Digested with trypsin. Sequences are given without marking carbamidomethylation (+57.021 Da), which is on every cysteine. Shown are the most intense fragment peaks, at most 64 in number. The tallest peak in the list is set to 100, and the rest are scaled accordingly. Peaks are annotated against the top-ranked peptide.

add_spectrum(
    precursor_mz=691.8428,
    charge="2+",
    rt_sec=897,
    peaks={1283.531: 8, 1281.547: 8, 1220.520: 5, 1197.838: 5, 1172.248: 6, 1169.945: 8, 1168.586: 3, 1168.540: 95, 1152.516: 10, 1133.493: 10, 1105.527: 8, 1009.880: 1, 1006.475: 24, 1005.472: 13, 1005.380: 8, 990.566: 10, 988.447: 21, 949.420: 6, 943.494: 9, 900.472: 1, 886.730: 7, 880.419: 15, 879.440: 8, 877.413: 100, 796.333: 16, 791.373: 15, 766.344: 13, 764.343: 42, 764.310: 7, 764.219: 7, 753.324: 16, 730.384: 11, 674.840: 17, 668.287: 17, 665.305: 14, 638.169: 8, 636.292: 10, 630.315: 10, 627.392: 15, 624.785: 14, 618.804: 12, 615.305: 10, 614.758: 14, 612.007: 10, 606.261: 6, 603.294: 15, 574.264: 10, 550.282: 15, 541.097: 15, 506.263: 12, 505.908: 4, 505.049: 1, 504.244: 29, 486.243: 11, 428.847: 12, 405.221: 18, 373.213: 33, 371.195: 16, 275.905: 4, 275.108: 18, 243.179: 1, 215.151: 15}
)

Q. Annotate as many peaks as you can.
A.
ion	m/z
int QIE	371.195
y3	373.213
y4-H2O	486.243
y4	504.244
b4	506.263
b6-H2O	730.384
y6	764.343
y7	877.413
b7	879.440
y8-NH3	988.447
y8	1005.472
y9	1168.540

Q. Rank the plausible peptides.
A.
1. TIYQIEMMPEK: 0.99